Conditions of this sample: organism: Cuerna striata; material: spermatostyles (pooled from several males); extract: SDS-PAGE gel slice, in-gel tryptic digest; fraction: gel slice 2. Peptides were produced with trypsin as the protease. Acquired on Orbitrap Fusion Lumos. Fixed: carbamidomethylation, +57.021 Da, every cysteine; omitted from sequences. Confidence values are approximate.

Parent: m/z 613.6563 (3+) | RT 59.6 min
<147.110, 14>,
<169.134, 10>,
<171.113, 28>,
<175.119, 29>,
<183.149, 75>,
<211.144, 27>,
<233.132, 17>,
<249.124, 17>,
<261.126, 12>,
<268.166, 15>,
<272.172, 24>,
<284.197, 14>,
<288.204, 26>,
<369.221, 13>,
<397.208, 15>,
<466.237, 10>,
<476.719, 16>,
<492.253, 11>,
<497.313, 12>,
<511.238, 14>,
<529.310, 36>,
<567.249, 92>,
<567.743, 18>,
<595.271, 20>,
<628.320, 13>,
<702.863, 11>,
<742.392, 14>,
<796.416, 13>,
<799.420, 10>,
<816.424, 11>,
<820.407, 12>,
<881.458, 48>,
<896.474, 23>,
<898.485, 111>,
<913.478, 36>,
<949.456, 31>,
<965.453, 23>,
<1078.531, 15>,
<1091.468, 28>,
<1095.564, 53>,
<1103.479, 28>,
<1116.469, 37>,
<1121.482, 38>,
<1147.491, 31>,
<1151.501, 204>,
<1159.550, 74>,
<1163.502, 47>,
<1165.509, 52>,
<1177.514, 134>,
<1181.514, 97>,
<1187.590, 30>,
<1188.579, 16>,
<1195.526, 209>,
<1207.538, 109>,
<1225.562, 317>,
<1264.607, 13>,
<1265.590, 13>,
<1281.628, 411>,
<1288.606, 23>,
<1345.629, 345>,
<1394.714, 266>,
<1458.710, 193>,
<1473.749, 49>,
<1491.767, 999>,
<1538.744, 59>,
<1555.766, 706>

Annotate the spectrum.
- y1, 175.119
- y2, 272.172
- y9, 898.485
- y12, 1288.606
- y13, 1345.629
- y14, 1458.710
- y15, 1555.766
- b2, 171.113
- b3, 284.197
- y9-NH3, 881.458
- y11-CH4SO, 1095.564
- y13-CH4SO, 1281.628
- y14-CH4SO, 1394.714
- y15-CH4SO, 1491.767
- y15-NH3, 1538.744
- b11-NH3, 1078.531
- int. PLG, 268.166
- int. PLGE, 397.208

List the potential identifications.
#1 GLIPLGENM(+15.99)PGGTASRPR	99%